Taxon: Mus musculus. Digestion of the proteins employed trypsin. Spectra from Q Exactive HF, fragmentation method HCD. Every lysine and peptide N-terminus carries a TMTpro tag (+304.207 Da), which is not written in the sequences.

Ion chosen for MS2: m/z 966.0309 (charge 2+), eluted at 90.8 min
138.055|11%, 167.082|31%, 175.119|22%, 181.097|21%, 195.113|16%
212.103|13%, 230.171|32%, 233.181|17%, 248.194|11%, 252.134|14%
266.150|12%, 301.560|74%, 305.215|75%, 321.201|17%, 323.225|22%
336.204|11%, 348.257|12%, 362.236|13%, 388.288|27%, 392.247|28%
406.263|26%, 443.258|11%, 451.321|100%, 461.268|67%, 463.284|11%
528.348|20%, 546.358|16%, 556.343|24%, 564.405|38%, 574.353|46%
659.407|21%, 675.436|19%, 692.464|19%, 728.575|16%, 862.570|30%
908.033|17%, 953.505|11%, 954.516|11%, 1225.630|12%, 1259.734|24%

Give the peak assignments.
- 451.321: y1
- 564.405: y2
- 692.464: y3
- 862.570: y5
- 1259.734: y9
- 392.247: b1
- 675.436: y3-NH3
- 461.268: b2-H3PO4
- 574.353: b3-H3PO4
- 305.215: whole tag

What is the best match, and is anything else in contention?
SS[+79.9663]LPNGEGLQLK [98%]